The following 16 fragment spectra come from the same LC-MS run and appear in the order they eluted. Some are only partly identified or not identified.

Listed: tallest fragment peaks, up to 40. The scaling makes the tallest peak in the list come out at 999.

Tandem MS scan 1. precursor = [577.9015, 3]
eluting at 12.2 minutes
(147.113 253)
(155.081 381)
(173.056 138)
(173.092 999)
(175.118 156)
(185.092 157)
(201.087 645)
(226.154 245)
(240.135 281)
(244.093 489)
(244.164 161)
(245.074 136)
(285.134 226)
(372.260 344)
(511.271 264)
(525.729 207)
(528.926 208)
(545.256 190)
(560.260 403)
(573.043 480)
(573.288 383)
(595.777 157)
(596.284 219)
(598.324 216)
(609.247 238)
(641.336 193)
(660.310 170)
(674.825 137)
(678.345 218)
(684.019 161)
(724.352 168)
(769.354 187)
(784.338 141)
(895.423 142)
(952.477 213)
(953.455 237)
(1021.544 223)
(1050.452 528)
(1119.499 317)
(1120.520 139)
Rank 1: AEDGAAPS(ph)PSSET(ph)PKK - tentative; or AEDGAAPS(ph)PSS(ph)ETPKK - doubtful; or AEDGAAPSPS(ph)SET(ph)PKK - doubtful; or AEDGAAPS(ph)PS(ph)SETPKK - doubtful
Protein match: Myristoylated alanine-rich C-kinase substrate (Marcks, P26645)
Taxon: Mus musculus
Annotation (first sequence):
- y1, 147.113
- a2, 173.092
- b2, 201.087
- int(AAP), 240.135
- int(DGA), 244.093
- y3, 372.260
- y10-H3PO4^2, 560.260
- y11-H3PO4^2, 595.777
- y11-H3PO4^2+i, 596.284
- y10^2, 609.247
- y6, 769.354
- y10-H3PO4, 1119.499

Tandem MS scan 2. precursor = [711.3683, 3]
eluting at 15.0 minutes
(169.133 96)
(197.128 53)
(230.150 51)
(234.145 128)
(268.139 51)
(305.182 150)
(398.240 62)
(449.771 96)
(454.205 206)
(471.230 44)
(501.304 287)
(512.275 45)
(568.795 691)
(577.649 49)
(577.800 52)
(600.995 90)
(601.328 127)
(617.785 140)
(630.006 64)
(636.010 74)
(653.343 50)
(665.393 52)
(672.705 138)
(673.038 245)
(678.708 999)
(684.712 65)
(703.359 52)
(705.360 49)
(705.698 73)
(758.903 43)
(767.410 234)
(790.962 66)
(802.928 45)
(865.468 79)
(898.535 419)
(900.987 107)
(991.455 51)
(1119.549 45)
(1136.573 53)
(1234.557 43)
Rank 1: (pyro)-QRADSRES(ph)LKPATKPVASK - tentative; or (pyro)-QRADS(ph)RESLKPATKPVASK - tentative
Protein match: Microtubule-associated protein 1B (Map1b, P14873)
Taxon: Mus musculus
Annotation (first sequence):
- int(PV-CO), 169.133
- int(PV), 197.128
- int(TK), 230.150
- y2, 234.145
- b2, 268.139
- y3, 305.182
- int(KPAT), 398.240
- y9^2, 449.771
- b4, 454.205
- y5, 501.304
- b10-H3PO4^2, 568.795
- b10^2, 617.785
- prec-H3PO4^3, 678.708
- b13-H3PO4^2, 703.359
- prec-H2O^3, 705.360
- prec-NH3^3, 705.698
- b14-H3PO4^2, 767.410
- y15-H3PO4^2, 790.962
- b16-H3PO4^2, 865.468
- y9, 898.535
- b17-H3PO4^2, 900.987
- b10-H3PO4, 1136.573
- b10, 1234.557

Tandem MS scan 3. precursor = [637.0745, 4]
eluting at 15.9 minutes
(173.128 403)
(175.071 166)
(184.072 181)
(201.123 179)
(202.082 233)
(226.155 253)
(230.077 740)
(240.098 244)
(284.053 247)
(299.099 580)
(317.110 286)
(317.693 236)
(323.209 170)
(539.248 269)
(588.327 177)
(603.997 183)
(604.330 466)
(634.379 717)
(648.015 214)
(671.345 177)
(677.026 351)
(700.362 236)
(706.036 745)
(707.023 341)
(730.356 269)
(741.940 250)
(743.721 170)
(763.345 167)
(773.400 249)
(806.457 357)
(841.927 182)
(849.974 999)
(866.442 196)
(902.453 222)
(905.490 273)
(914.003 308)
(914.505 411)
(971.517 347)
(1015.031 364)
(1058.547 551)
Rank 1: NDSLSSDQSESVRPSPPKPHRPK - fairly confident
Mods: none
Bonds covered: 10 of 22
Stretches of unproven order: N1-D2, S11-K18, P19-K23
Annotation:
- int(SL-CO), 173.128
- int(SS), 175.071
- int(SL), 201.123
- a2, 202.082
- y2-H2O, 226.155
- b2, 230.077
- b3-H2O, 299.099
- b3, 317.110
- y5^2, 317.693
- int(PPK), 323.209
- y5, 634.379
- y17^3, 648.015
- y18^3, 677.026
- y19^3, 706.036
- y13^2, 741.940
- y14^2, 806.457
- y15^2, 849.974
- y16-NH3^2, 905.490
- y16^2, 914.003
- y16^2+i, 914.505
- y17^2, 971.517
- y18^2, 1015.031
- y19^2, 1058.547

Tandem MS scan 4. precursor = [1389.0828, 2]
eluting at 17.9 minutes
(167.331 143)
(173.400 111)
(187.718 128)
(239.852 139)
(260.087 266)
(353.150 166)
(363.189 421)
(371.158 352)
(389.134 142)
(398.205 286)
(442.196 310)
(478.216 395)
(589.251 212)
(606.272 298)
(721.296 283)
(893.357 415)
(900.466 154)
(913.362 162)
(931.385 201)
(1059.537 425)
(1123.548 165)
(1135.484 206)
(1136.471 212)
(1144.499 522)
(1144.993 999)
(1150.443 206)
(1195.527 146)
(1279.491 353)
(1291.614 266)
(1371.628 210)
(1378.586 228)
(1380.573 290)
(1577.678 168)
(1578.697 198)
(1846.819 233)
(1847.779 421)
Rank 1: SGDETPGSEAPGDKAVEEQGDDQDSEK - confident
Mods: none
Bonds covered: 13 of 26
Protein match: Heterogeneous nuclear ribonucleoprotein U-like protein 2 (Hnrnpul2, Q00PI9)
Taxon: Mus musculus
Stretches of unproven order: S1-D3, P6-A10, P11-D13, K14-A15, E18-Q19, G20-D21, S25-K27
Annotation:
- b3, 260.087
- y3, 363.189
- int(PGSE), 371.158
- b4, 389.134
- int(PGDK), 398.205
- int(PGSEA), 442.196
- y4, 478.216
- y5-NH3, 589.251
- y5, 606.272
- y6, 721.296
- y8, 893.357
- b10-H2O, 913.362
- y22-H2O^2, 1135.484
- y22^2, 1144.499
- y22^2+i, 1144.993
- y10, 1150.443
- y11, 1279.491
- y12, 1378.586
- prec-NH3^2, 1380.573
- y14, 1577.678
- y17, 1846.819

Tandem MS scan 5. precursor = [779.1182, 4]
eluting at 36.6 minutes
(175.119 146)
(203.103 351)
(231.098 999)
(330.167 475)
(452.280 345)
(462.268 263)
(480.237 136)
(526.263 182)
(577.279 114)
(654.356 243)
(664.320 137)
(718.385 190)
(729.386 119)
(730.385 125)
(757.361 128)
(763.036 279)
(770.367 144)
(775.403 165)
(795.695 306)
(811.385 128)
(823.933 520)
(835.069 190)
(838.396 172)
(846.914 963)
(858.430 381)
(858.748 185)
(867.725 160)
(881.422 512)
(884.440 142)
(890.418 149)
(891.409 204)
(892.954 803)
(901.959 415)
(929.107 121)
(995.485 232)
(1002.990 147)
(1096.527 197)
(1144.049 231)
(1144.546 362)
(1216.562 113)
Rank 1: TEVLAAGSPGENKS(ph)PPRPC(cam)GLNHSDSLSR - fairly confident
Mods: phosphorylation on S14 and carbamidomethylation on C19
Bonds covered: 7 of 28
Protein match: Metal transporter CNNM2 (Cnnm2, Q3TWN3)
Taxon: Mus musculus
Stretches of unproven order: T1-E2, L4-S8, P9-S14, P15-H23, S24-D25, S26-S28
Annotation:
- y1, 175.119
- a2, 203.103
- b2, 231.098
- b3, 330.167
- y4, 462.268
- int(PGENK), 526.263
- y6, 664.320
- b8, 729.386
- y21^3, 795.695
- y15-NH3^2, 838.396
- y15^2, 846.914
- y16-H3PO4^2, 881.422
- y21-H3PO4^2, 1144.049
- y21-H3PO4^2+i, 1144.546
- b23-H2O^2, 1216.562

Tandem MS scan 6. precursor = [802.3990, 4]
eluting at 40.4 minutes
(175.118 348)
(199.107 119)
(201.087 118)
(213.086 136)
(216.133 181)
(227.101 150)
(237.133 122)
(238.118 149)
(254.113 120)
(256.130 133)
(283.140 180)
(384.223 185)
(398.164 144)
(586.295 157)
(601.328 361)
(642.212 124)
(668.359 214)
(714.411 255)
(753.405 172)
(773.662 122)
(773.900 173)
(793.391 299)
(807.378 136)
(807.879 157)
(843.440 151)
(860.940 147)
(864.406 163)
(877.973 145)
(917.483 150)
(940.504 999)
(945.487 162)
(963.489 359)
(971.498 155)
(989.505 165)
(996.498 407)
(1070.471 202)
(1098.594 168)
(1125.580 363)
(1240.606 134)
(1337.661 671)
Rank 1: QGRPS(ph)PTSPVKPSSPASKPDGQPELPLTDR - tentative; or QGRPSPTS(ph)PVKPSSPASKPDGQPELPLTDR - doubtful; or QGRPSPT(ph)SPVKPSSPASKPDGQPELPLTDR - doubtful
Protein match: CRK SH3-binding GNRP (Rapgef1, Q3UHC1)
Taxon: Mus musculus
Annotation (first sequence):
- y1, 175.118
- int(PT), 199.107
- int(PD), 213.086
- int(SK), 216.133
- int(PE), 227.101
- int(GQP), 283.140
- int(PASK), 384.223
- int(PDGQ), 398.164
- y5, 601.328
- y6, 714.411
- b8-H3PO4, 793.391
- y16^2, 860.940
- y8, 940.504
- b10-H3PO4, 989.505
- y19^2, 996.498
- b10-NH3, 1070.471
- y10, 1125.580
- y11, 1240.606
- y12, 1337.661

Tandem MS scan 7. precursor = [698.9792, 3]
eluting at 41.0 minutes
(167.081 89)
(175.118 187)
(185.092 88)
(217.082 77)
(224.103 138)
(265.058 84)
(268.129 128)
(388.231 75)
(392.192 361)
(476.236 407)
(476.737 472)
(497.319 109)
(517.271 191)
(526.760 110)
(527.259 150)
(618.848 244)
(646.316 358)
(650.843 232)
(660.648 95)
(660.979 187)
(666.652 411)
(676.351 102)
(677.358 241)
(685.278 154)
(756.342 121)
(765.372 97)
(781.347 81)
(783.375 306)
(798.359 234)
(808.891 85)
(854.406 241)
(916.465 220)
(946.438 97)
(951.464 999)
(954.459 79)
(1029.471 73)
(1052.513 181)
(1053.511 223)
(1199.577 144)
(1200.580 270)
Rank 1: S(ph)PTNSSEIFTPAHEENVR - leaning; or SPTNSS(ph)EIFTPAHEENVR - doubtful; or SPTNS(ph)SEIFTPAHEENVR - doubtful; or SPT(ph)NSSEIFTPAHEENVR - doubtful
Protein match: Mapk-regulated corepressor-interacting protein 1 (Mcrip1, Q3UGS4)
Taxon: Mus musculus
Annotation (first sequence):
- b2-H3PO4, 167.081
- y1, 175.118
- int(SE), 217.082
- b2, 265.058
- b3-H3PO4, 268.129
- y3, 388.231
- y6^2, 392.192
- y8^2, 476.236
- y8^2+i, 476.737
- y4, 517.271
- y9^2, 526.760
- y5, 646.316
- b7-H3PO4, 685.278
- y6-H2O, 765.372
- y6, 783.375
- b8-H3PO4, 798.359
- y7, 854.406
- y8, 951.464
- y9, 1052.513
- y9+i, 1053.511
- y10, 1199.577

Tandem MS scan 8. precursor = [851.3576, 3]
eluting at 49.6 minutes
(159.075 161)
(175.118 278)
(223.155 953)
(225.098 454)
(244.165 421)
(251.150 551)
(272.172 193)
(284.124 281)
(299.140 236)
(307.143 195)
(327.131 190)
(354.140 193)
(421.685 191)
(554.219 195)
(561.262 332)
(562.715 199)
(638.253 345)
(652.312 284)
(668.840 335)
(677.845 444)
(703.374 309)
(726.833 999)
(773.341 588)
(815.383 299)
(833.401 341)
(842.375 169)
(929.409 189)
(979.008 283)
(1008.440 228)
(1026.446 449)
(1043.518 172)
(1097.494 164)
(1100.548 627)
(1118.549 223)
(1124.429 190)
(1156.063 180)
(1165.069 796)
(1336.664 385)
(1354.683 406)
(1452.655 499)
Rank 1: SAEPADLMGSPTAEAPSS(ph)PDGEEAR - fairly confident
Mods: phosphorylation on S18
Bonds covered: 5 of 24
Protein match: Arf-GAP with GTPase, ANK repeat and PH domain-containing protein 1 (Agap1, E9Q3K3)
Taxon: Mus musculus
Stretches of unproven order: S1-A2, E3-A15, P16-S18, P19-D20, G21-A24
Annotation:
- b2, 159.075
- y1, 175.118
- int(PAD), 284.124
- y8-H3PO4^2, 421.685
- y5, 561.262
- y10^2, 562.715
- y7, 773.341
- y10-H3PO4, 1026.446
- y10, 1124.429

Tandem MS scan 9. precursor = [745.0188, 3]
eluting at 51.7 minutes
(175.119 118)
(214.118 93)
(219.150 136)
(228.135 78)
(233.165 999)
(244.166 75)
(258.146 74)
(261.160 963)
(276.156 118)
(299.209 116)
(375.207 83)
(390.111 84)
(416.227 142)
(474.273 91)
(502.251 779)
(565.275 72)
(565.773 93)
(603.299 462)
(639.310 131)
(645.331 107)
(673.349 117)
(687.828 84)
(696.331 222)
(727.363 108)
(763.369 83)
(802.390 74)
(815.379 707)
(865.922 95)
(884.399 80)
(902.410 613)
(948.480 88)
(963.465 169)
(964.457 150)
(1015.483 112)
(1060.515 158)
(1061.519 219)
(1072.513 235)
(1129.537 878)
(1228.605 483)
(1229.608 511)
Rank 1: DNC(cam)ISNHTTEIGKDLDC(cam)LK - tentative
Annotation:
- b3, 390.111
- y6, 763.369
- y15^2, 865.922
- y8, 948.480
Probably co-isolated: IFVGGLSPDTPEEK/2 at m/z 744.88, with b2 261.160, y2 276.156, b5 474.273, y4 502.251, y5 603.299, y7 815.379, y8 902.410, y10 1072.513, y11 1129.537, y12 1228.605

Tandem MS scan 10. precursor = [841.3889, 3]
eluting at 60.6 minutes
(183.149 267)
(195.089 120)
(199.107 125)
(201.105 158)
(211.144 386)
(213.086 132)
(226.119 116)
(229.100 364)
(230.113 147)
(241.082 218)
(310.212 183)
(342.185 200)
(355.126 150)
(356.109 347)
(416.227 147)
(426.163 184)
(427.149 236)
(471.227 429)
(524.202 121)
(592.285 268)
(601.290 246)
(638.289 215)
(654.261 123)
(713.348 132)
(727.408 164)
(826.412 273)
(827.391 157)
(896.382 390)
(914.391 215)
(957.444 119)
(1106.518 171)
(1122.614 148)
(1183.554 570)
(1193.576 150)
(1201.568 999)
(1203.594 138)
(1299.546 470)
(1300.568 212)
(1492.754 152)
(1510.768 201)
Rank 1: QEDAPMIEPLVPEETKQSS(ph)GEK - doubtful; or QEDAPMIEPLVPEETKQS(ph)SGEK - doubtful; or QEDAPMIEPLVPEET(ph)KQSSGEK - doubtful
Annotation (first sequence):
- int(PL-CO), 183.149
- int(PM-CO), 201.105
- int(PL), 211.144
- int(PM), 229.100
- a2, 230.113
- b2-NH3, 241.082
- int(PLV), 310.212
- int(PMI), 342.185
- b3-H2O, 355.126
- b3-NH3, 356.109
- b4-H2O, 426.163
- b4-NH3, 427.149
- int(PMIE), 471.227
- b5-NH3, 524.202
- y11-H3PO4^2, 601.290
- b6-H2O, 654.261
- int(PEETKQ), 713.348
- b8-H2O, 896.382
- b8, 914.391
- b10-H2O, 1106.518
- y11-H3PO4, 1201.568
- y11, 1299.546
- y14-H3PO4, 1510.768

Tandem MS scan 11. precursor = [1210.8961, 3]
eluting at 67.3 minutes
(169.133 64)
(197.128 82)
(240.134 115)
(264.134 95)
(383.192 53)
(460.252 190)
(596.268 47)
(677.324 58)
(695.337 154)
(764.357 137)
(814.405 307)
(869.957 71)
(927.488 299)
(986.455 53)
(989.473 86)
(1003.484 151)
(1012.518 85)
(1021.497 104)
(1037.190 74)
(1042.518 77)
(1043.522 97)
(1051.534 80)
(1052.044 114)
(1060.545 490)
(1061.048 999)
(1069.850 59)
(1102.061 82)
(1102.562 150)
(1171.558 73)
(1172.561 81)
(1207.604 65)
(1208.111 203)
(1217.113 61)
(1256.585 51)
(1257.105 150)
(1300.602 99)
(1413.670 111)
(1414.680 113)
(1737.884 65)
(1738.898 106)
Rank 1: EKS(ph)PPDQSAVPNT(ph)PPSTPVKLEEDLPQEPTSR - leaning; or EKSPPDQS(ph)AVPNT(ph)PPSTPVKLEEDLPQEPTSR - doubtful
Annotation (first sequence):
- int(VP-CO), 169.133
- int(VP), 197.128
- b2-H2O, 240.134
- int(PPST), 383.192
- y4, 460.252
- int(PPDQSA), 596.268
- b7-H3PO4, 764.357
- y7, 814.405
- y8, 927.488
- b10-H3PO4, 1021.497
- y9, 1042.518
- y9+i, 1043.522
- y19-H2O^2, 1051.534
- y19-NH3^2, 1052.044
- y19^2, 1060.545
- y19^2+i, 1061.048
- y20-H3PO4^2, 1102.061
- y20-H3PO4^2+i, 1102.562
- y10, 1171.558
- y10+i, 1172.561
- y22-H3PO4^2, 1207.604
- y11, 1300.602
- y12, 1413.670
- y12+i, 1414.680
- y15, 1737.884
- y15+i, 1738.898

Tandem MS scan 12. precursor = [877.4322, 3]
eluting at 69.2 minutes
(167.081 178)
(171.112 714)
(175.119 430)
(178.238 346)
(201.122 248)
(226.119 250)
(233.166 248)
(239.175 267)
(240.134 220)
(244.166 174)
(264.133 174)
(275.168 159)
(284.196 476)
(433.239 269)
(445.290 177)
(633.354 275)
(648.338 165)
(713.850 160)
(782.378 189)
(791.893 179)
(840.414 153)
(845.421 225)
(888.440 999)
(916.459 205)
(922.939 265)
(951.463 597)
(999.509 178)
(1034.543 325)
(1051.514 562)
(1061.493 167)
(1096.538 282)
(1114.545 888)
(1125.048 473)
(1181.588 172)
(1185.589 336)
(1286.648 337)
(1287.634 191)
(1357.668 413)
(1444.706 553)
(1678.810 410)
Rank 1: AVLFTVGS(ph)PPHSATAPTC(cam)THMVLR - fairly confident
Mods: phosphorylation on S8 and carbamidomethylation on C18
Bonds covered: 11 of 23
Protein match: Serine/threonine-protein kinase ULK2 (Ulk2, Q9QY01)
Taxon: Mus musculus
Stretches of unproven order: A1-V2, F4-S8, P10-H11, P16-T17, C18-L23
Annotation:
- b2, 171.112
- y1, 175.119
- int(TV), 201.122
- b3, 284.196
- y13-H2O^2, 713.850
- y14-H2O^2, 782.378
- y16^2, 888.440
- y7, 916.459
- y17-H3PO4^2, 922.939
- y18-H3PO4^2, 951.463
- y20-H3PO4^2, 1051.514
- y9-H2O, 1096.538
- y9, 1114.545
- y21-H3PO4^2, 1125.048
- y22-H3PO4^2, 1181.588
- y10, 1185.589
- y11, 1286.648
- y12, 1357.668
- y13, 1444.706
- y15, 1678.810

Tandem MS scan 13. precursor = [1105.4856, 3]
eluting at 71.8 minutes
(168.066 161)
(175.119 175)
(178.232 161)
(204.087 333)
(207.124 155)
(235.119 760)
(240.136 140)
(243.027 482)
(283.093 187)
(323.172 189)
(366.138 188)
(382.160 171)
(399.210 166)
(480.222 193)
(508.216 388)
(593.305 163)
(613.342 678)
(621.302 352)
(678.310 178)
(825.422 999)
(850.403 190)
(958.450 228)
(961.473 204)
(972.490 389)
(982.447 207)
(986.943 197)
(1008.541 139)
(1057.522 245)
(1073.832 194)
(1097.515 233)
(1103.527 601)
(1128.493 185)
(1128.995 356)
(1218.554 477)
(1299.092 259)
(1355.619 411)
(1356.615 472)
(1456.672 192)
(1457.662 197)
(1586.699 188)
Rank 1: ASDPHLGTLS(ph)PEDSELETHDMFPDTIHSR - leaning; or ASDPHLGT(ph)LSPEDSELETHDMFPDTIHSR - doubtful
Protein match: Mitogen-activated protein kinase kinase kinase kinase 2 (Map4k2, Q61161)
Taxon: Mus musculus
Annotation (first sequence):
- y1, 175.119
- int(PH-CO), 207.124
- int(PH), 235.119
- y3, 399.210
- a5, 480.222
- b5, 508.216
- a6, 593.305
- y5, 613.342
- b6, 621.302
- y7, 825.422
- b10-H3PO4, 961.473
- y8, 972.490
- y9, 1103.527
- y19^2, 1128.493
- y19^2+i, 1128.995
- y10, 1218.554
- y11, 1355.619
- y11+i, 1356.615
- y12, 1456.672

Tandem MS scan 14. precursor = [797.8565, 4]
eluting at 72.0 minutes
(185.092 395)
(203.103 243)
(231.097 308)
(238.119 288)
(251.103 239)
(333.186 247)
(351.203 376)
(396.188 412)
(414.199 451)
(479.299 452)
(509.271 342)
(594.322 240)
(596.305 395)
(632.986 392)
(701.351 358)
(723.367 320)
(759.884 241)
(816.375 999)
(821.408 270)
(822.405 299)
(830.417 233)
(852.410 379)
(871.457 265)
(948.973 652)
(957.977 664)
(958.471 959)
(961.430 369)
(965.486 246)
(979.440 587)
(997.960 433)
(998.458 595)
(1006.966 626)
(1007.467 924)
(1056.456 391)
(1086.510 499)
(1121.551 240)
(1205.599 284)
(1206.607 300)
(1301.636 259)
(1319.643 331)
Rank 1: TEATQGLDYVPSAGTIS(ph)PTS(ph)SLEEDKGFK - doubtful; or TEATQGLDYVPSAGTIS(ph)PTSS(ph)LEEDKGFK - doubtful; or TEATQGLDYVPSAGT(ph)ISPTS(ph)SLEEDKGFK - doubtful; or TEATQGLDYVPS(ph)AGTISPTS(ph)SLEEDKGFK - doubtful
Annotation (first sequence):
- a2, 203.103
- b2, 231.097
- y3, 351.203
- int(QGLD), 414.199
- y4, 479.299
- y5, 594.322
- b7, 701.351
- y6, 723.367
- b8, 816.375
- y7, 852.410
- b9-H2O, 961.430
- y8, 965.486
- b9, 979.440
- y19-H3PO4^2, 1006.966
- y19-H3PO4^2+i, 1007.467
- y10-H3PO4, 1121.551
- y12-H3PO4, 1319.643

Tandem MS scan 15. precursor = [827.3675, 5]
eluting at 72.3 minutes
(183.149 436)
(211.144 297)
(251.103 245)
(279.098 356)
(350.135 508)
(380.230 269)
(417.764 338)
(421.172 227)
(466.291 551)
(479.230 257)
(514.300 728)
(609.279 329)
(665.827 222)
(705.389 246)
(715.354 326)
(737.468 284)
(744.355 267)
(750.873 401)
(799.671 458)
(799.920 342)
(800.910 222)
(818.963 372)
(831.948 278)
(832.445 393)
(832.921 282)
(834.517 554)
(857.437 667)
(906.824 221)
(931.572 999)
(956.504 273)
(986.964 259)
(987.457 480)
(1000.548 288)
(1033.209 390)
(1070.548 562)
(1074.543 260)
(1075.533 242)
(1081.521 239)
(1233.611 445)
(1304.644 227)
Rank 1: C(cam)GSGPVHISGQHLVAVEEDAES(ph)EDEDEEDVKLLGMSGK - tentative
Annotation:
- y5, 479.230
- b12^2, 609.279
- b13^2, 665.827
- b14^2, 715.354
- b15^2, 750.873
- b19^2, 986.964
Probably co-isolated: DYAAYNVLDDPELR/2 at m/z 827.39, with b2 279.098, b3 350.135, b4 421.172, y4 514.300, y6 744.355, y7 857.437, y8 956.504, y9 1070.548, y10 1233.611, y11 1304.644

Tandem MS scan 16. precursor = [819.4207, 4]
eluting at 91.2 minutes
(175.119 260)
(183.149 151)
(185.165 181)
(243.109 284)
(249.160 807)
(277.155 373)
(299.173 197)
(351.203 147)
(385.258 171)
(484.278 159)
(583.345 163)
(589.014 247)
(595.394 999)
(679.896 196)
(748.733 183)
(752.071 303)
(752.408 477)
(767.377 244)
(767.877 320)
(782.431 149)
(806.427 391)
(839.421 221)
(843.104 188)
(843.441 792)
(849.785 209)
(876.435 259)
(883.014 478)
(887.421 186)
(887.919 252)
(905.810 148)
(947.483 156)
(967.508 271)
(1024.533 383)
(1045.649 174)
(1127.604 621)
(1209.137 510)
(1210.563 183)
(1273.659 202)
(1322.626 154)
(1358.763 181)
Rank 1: YLGQGLQYGS(ph)FTDLRHPTDLLSHPLPLR - leaning; or YLGQGLQYGSFT(ph)DLRHPTDLLSHPLPLR - doubtful
Protein match: Protein bassoon (Bsn, O88737)
Taxon: Mus musculus
Annotation (first sequence):
- y1, 175.119
- int(GQG), 243.109
- a2, 249.160
- b2, 277.155
- int(LGQ), 299.173
- y3, 385.258
- y15^3, 589.014
- y5, 595.394
- y12^2, 679.896
- y15^2, 883.014
- y9, 1045.649
- y20-H3PO4^2, 1127.604
- y21-H3PO4^2, 1209.137
- y12, 1358.763

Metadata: Sample organism: Mus musculus. The sample: strain: C57; material: sensorimotor cortex homogenate; treatment: alpha-synuclein preformed fibrils; time: 3 months post-injection; extract: phosphopeptide enrichment (PolyMAC). Peptides were produced with trypsin as the protease. The measurements used Orbitrap Fusion Lumos as the mass spectrometer and HCD for fragmentation.